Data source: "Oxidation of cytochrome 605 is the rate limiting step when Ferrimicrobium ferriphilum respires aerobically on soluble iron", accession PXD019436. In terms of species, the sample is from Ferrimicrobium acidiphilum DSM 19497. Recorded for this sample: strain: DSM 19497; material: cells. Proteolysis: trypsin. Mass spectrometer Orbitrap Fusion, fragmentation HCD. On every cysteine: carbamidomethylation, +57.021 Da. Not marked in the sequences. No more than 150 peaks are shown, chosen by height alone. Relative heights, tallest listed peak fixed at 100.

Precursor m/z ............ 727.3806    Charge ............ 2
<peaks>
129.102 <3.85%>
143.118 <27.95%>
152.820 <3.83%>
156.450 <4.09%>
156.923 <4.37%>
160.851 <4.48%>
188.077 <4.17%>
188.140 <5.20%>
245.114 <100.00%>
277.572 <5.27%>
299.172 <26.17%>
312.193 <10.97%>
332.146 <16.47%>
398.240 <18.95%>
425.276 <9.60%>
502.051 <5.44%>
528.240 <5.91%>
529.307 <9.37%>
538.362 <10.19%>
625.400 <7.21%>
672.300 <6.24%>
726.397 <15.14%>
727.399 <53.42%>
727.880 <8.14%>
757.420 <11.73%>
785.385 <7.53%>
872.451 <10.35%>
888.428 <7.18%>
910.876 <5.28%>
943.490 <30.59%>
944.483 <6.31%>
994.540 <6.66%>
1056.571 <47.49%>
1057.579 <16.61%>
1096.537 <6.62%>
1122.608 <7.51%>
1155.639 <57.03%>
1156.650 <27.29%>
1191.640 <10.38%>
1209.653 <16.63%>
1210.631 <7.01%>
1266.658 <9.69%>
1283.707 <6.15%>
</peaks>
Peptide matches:
* TPLIISGPSQQSPE (confidence 99%)
Modified residues: none | Formula: C63H104N16O23 | Monoisotopic mass: 1452.7460 Da | Error: +0.4 ppm | Bonds covered: 6 of 13 | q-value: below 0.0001 | Taxon: Ferrimicrobium acidiphilum | Termini: one end was not made by the enzyme | Order not fixed by the main ion series: T1-L3, G7-Q11, P13-E14
Interpreted peaks: 245.114: y2, 312.193: b3, 332.146: y3, 425.276: b4, 528.240: int. PSQQS, 538.362: b5, 625.400: b6, 1122.608: b11, 1191.640: b12-H2O, 1209.653: b12